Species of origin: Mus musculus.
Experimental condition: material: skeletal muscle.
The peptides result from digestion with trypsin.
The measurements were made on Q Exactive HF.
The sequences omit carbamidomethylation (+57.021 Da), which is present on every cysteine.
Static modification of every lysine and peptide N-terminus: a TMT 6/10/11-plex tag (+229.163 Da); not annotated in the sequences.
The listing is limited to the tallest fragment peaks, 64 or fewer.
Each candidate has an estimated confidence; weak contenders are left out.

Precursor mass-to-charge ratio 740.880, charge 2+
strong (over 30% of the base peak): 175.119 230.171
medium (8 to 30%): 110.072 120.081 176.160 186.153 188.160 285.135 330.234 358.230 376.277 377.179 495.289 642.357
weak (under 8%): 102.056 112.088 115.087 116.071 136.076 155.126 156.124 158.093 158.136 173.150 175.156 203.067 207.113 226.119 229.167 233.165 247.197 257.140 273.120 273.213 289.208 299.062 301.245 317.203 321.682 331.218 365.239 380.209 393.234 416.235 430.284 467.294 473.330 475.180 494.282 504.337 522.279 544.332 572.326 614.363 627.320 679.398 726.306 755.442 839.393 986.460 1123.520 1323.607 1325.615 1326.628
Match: QHFISFDSDR [90%]
Formula: C63[13C]4H98N17[15N]O20
Calculated monoisotopic mass: 1479.7309 Da
Matched intensity: 60%
Backbone bonds with an ion: 6 of 9
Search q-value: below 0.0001
Protein: Sorcin (Sri, Q6P069)
Taxon: Mus musculus
Observed mass: 1479.745 Da
Residues the ladder does not order: S5-D7, S8-D9
Fragment assignments: 110.072 = immonium H; 112.088 = immonium R-NH3; 120.081 = immonium F; 158.093 = y1-NH3; 175.119 = y1; 230.171 = cleaved tag; 273.120 = y2-NH3; 330.234 = a1; 358.230 = b1; 377.179 = y3; 467.294 = a2; 475.180 = y4-NH3; 495.289 = b2; 614.363 = a3; 642.357 = b3; 726.306 = y6; 755.442 = b4; 839.393 = y7; 986.460 = y8; 1123.520 = y9